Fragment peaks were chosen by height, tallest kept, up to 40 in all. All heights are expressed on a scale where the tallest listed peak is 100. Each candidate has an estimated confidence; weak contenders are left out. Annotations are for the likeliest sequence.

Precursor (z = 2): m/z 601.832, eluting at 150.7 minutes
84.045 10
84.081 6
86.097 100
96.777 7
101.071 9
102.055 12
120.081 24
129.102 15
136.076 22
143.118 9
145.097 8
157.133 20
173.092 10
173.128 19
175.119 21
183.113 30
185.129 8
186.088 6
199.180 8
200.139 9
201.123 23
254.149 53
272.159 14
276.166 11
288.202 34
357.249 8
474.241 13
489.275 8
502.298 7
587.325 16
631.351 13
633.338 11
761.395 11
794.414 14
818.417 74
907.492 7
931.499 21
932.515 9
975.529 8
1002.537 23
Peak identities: 86.097: imm. L/I, 818.417: y7, 254.149: b3-H2O, 288.202: y2, 183.113: b2-H2O, 1002.537: y9, 201.123: b2, 931.499: y8, 175.119: y1, 157.133: int AI-CO, 173.128: a2, 272.159: b3, 633.338: y5, 761.395: y6, 173.092: int TA, 84.045: imm. Q-NH3, 101.071: imm. Q, 185.129: int AI, 145.097: int TA-CO, 502.298: y4, 186.088: int GQ
Candidate: VTAIGQMVDLR - 0.99
Modified residues: none; Molecular formula: C51H91N15O16S; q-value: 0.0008; Stretches of unproven order: V1-T2, V8-D9

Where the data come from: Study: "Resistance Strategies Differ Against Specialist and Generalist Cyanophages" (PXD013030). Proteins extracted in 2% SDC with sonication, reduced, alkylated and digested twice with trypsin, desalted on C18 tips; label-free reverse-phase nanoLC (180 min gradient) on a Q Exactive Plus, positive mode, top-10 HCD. Sample conditions: organism: Synechococcus; treatment: cyanophage infection. Cleaved with trypsin. The peptide ions were fragmented by HCD.